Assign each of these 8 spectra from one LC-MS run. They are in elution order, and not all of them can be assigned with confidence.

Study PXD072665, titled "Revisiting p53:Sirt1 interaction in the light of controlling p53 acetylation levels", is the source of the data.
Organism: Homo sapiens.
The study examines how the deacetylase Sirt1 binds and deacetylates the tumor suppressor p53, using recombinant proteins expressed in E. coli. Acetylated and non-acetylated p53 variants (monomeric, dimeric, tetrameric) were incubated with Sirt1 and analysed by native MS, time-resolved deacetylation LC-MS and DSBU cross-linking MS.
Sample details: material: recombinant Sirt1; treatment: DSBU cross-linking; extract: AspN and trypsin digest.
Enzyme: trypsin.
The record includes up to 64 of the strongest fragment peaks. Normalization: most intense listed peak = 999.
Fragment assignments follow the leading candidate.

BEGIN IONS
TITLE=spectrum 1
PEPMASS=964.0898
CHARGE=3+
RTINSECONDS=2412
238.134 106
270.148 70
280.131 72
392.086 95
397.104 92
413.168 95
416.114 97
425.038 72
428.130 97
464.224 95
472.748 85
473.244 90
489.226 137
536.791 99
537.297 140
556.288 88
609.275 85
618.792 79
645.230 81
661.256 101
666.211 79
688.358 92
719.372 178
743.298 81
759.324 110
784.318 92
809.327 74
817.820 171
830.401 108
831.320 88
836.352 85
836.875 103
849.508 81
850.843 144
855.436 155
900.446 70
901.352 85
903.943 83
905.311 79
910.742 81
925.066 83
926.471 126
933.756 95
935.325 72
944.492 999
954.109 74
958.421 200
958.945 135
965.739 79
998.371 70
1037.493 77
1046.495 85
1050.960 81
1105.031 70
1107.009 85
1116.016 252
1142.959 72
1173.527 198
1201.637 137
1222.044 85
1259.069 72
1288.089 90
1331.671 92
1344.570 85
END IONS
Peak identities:
- 719.372: y6
- 944.492: y8 +PQ
- 472.748: y8^2+
- 536.791: y9^2+ +K
- 1201.637: y10 +E
- 903.943: y15^2+
- 1116.016: y19^2+
- 1173.527: y20^2+ +D
- 759.324: b7
- 473.244: y4-H2O
- 830.401: y7-NH3
- 926.471: y8-H2O
- 464.224: y8-NH3^2+
- 1107.009: y19-H2O^2+
- 901.352: b16-NH3^2+
- 958.421: precursor-NH3^3+
Putative IDs:
1. SNDDLDVSESKGC[Carbamidomethyl]MEEKPQEVQTSR, carrying a sodium ion in place of a proton (+21.982 Da) at an undetermined site 0.40
2. none of these 0.60

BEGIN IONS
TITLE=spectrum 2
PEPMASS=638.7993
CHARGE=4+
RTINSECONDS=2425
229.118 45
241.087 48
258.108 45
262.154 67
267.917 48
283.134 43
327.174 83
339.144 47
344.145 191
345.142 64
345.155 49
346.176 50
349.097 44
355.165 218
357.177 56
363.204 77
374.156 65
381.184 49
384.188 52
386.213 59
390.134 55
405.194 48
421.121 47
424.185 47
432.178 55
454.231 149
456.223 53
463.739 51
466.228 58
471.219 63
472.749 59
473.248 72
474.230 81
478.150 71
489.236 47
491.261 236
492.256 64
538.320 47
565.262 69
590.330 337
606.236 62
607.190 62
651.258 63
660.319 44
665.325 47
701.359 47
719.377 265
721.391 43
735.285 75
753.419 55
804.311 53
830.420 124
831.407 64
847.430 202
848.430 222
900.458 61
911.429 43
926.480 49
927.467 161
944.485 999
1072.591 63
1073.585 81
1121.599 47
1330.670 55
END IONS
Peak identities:
- 262.154: y2 +SR
- 363.204: y3 +T
- 491.261: y4 +Q
- 590.330: y5 +V
- 719.377: y6 +E
- 847.430: y7 +Q
- 944.485: y8 +P
- 472.749: y8^2+
- 1072.591: y9 +K
- 1330.670: y11 +EE
- 229.118: b2 +DL
- 344.145: b3 +D
- 466.228: b9^2+
- 346.176: y3-NH3
- 473.248: y4-H2O
- 474.230: y4-NH3
- 701.359: y6-H2O
- 830.420: y7-NH3
- 926.480: y8-H2O
- 927.467: y8-NH3
- 463.739: y8-H2O^2+
- 258.108: QE internal
- 355.165: PQE internal
- 357.177: QEV internal
- 390.134: MEE internal
- 454.231: PQEV internal
- 478.150: GC[Carbamidomethyl]ME internal
Putative IDs:
1. DLDVSESKGC[Carbamidomethyl]MEEKPQEVQTSR 0.99
Intensity explained: 64% | Bond coverage: 12 of 21

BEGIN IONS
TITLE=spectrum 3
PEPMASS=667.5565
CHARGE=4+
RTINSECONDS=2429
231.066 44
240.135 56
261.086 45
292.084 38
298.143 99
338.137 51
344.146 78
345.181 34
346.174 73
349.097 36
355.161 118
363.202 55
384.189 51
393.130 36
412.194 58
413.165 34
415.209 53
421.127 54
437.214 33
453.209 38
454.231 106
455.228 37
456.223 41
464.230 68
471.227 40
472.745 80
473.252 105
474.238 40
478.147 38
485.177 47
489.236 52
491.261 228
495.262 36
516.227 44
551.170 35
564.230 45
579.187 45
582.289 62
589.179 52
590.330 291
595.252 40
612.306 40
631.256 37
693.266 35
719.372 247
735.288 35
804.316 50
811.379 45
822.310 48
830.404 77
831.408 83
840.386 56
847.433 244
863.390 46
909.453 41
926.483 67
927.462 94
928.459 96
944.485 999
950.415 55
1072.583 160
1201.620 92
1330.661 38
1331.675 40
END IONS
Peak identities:
- 363.202: y3 +TSR
- 491.261: y4 +Q
- 590.330: y5 +V
- 719.372: y6 +E
- 847.433: y7 +Q
- 944.485: y8 +P
- 472.745: y8^2+
- 1072.583: y9 +K
- 1201.620: y10 +E
- 1330.661: y11 +E
- 811.379: y13^2+ +C[Carbamidomethyl]M
- 231.066: b2 +DD
- 344.146: b3 +L
- 346.174: y3-NH3
- 473.252: y4-H2O
- 474.238: y4-NH3
- 830.404: y7-NH3
- 415.209: y7-H2O^2+
- 926.483: y8-H2O
- 927.462: y8-NH3
- 464.230: y8-NH3^2+
- 345.181: ESK internal
- 355.161: PQE internal
- 421.127: C[Carbamidomethyl]ME internal
- 454.231: PQEV internal
- 478.147: GC[Carbamidomethyl]ME internal
- 582.289: PQEVQ internal
- 928.459: y8-NH3 M+1
- 1331.675: y11 M+1
Putative IDs:
1. DDLDVSESKGC[Carbamidomethyl]MEEKPQEVQTSR 0.99
Intensity explained: 70% | Bond coverage: 12 of 22

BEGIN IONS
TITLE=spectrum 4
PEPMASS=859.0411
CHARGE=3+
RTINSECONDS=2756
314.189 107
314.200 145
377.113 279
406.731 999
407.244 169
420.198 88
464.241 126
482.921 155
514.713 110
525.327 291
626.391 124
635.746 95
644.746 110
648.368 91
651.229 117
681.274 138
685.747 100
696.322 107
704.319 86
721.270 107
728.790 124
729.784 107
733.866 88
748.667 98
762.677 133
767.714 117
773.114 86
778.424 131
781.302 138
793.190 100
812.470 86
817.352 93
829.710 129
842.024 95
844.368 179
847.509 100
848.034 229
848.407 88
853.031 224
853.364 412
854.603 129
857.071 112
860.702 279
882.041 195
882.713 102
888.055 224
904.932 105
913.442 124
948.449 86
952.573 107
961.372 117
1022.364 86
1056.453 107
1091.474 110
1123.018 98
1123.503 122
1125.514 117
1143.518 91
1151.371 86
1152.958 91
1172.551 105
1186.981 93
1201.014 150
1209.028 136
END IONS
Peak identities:
- 525.327: y4
- 406.731: y6^2+ +WT
- 464.241: y7^2+ +D
- 913.442: y16^2+
- 1143.518: y20^2+
- 762.677: y20^3+
- 377.113: b3 +C[Carbamidomethyl]ES
- 781.302: b14^2+
- 1201.014: b21^2+
- 904.932: y16-NH3^2+
- 1091.474: y19-NH3^2+
- 685.747: b12-NH3^2+
- 853.031: precursor-H2O^3+
- 853.364: precursor-NH3^3+
Putative IDs:
1. C[Carbamidomethyl]ESDEEDRASHASSSDWTPRPR 0.65
2. none of these 0.35

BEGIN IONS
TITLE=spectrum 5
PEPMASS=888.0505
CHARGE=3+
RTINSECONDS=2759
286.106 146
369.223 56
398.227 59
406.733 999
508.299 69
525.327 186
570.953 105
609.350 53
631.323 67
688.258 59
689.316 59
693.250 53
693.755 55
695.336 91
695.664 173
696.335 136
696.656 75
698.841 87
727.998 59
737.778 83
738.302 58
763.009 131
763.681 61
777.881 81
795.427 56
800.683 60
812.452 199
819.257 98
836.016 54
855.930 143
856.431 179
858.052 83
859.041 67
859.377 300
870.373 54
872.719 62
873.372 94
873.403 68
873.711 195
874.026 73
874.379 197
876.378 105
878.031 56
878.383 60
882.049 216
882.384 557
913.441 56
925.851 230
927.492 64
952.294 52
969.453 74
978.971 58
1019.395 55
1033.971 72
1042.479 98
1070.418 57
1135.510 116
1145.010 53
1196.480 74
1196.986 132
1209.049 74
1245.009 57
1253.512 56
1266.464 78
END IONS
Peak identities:
- 525.327: y4
- 812.452: y6 +WT
- 406.733: y6^2+
- 927.492: y7 +D
- 698.841: y12^2+
- 777.881: y14^2+ +AS
- 855.930: y15^2+ +R
- 913.441: y16^2+ +D
- 1042.479: y18^2+ +EE
- 859.041: y22^3+
- 952.294: b8
- 1266.464: b11 +RAS
- 737.778: b13^2+ +HA
- 925.851: b17^2+
- 508.299: y4-NH3
- 609.350: y5-NH3
- 795.427: y6-NH3
- 969.453: y17-NH3^2+
- 1033.971: y18-NH3^2+
- 819.257: b7-H2O
- 693.250: b12-H2O^2+
- 693.755: b12-NH3^2+
- 882.049: precursor-H2O^3+
- 882.384: precursor-NH3^3+
- 856.431: y15^2+ M+1
Putative IDs:
1. SC[Carbamidomethyl]ESDEEDRASHASSSDWTPRPR 0.90
Intensity explained: 53% | Bond coverage: 10 of 22

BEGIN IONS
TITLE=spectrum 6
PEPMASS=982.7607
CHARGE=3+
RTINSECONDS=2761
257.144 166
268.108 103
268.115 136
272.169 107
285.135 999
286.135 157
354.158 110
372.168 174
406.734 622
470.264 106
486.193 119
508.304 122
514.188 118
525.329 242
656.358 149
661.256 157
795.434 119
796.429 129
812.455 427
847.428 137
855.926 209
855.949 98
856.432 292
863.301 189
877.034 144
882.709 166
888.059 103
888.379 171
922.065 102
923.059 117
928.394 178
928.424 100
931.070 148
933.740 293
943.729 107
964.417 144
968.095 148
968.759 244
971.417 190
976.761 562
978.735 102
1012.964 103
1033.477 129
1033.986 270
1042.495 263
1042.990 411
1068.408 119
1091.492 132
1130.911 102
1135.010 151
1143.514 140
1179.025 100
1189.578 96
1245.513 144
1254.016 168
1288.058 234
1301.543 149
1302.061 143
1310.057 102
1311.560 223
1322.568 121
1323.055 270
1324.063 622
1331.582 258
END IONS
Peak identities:
- 272.169: y2 +PR
- 525.329: y4 +PR
- 812.455: y6 +WT
- 406.734: y6^2+
- 855.926: y15^2+
- 1042.495: y18^2+ +EED
- 1143.514: y20^2+ +SD
- 1288.058: y22^2+ +C[Carbamidomethyl]E
- 1331.582: y23^2+ +S
- 933.740: y24^3+ +H
- 285.135: b2 +FH
- 372.168: b3 +S
- 863.301: b7
- 508.304: y4-NH3
- 795.434: y6-NH3
- 1033.477: y18-H2O^2+
- 1033.986: y18-NH3^2+
- 1091.492: y19-NH3^2+
- 1135.010: y20-NH3^2+
- 1322.568: y23-H2O^2+
- 1323.055: y23-NH3^2+
- 354.158: b3-H2O
- 514.188: b4-H2O
- 257.144: a2
- 976.761: precursor-H2O^3+
- 856.432: y15^2+ M+1
- 1042.990: y18^2+ M+1
Putative IDs:
1. FHSC[Carbamidomethyl]ESDEEDRASHASSSDWTPRPR 0.90
Intensity explained: 56% | Bond coverage: 9 of 24

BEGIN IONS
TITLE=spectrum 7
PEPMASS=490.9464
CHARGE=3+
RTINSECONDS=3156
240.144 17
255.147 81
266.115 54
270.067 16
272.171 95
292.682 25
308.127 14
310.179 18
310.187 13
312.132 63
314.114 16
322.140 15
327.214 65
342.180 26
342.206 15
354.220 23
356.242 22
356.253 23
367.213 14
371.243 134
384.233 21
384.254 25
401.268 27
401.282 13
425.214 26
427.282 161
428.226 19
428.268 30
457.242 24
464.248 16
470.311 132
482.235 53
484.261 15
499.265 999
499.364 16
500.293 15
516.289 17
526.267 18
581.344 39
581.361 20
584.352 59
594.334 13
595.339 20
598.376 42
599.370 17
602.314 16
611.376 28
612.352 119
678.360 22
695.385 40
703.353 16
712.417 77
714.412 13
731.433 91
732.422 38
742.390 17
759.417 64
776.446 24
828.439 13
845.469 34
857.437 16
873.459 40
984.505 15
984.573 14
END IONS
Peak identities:
- 272.171: y2 +PR
- 371.243: y3 +V
- 470.311: y4 +V
- 598.376: y5 +Q
- 712.417: y6 +N
- 327.214: b3 +AVR
- 384.233: b4 +G
- 499.265: b5 +D
- 612.352: b6 +I
- 759.417: b7 +F
- 873.459: b8 +N
- 255.147: y2-NH3
- 354.220: y3-NH3
- 581.344: y5-NH3
- 695.385: y6-NH3
- 310.187: b3-NH3
- 367.213: b4-NH3
- 482.235: b5-NH3
- 594.334: b6-H2O
- 742.390: b7-NH3
- 428.226: b8-H2O^2+
- 984.505: b9-NH3
- 356.242: a4
- 584.352: a6
- 845.469: a8
- 342.180: NQV internal
Putative IDs:
1. AVRGDIFNQVVPR 0.99
Intensity explained: 69% | Bond coverage: 9 of 12

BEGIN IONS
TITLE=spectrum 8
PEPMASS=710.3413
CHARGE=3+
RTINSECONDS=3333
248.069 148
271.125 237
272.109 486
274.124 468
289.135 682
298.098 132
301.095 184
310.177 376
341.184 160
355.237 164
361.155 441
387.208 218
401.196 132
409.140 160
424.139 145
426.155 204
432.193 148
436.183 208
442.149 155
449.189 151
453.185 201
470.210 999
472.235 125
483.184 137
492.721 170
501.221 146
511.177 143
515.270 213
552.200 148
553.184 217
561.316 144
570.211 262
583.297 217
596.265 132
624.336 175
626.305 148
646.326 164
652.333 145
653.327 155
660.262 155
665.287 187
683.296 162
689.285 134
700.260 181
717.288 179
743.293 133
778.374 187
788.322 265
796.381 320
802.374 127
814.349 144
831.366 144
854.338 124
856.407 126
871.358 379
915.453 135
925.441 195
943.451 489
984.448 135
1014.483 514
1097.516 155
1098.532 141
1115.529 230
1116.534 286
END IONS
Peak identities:
- 310.177: y2 +KY
- 470.210: y3 +C[Carbamidomethyl]
- 583.297: y4 +I
- 856.407: y6 +C[Carbamidomethyl]L
- 355.237: b3 +IIQ
- 515.270: b4 +C[Carbamidomethyl]
- 652.333: b5 +H
- 796.381: b7 +GS
- 943.451: b8 +F
- 472.235: b8^2+
- 1014.483: b9 +A
- 1115.529: b10 +T
- 453.185: y3-NH3
- 778.374: b7-H2O
- 925.441: b8-H2O
- 1097.516: b10-H2O
- 1098.532: b10-NH3
- 624.336: a5
- 915.453: a8
- 361.155: SC[Carbamidomethyl]L internal
- 387.208: C[Carbamidomethyl]LI internal
- 426.155: QC[Carbamidomethyl]H internal
- 432.193: ASC[Carbamidomethyl]L internal
- 483.184: QC[Carbamidomethyl]HG internal
- 1116.534: b10 M+1
Putative IDs:
1. IIQC[Carbamidomethyl]HGSFATASC[Carbamidomethyl]LIC[Carbamidomethyl]KY 0.99
Intensity explained: 46% | Bond coverage: 11 of 17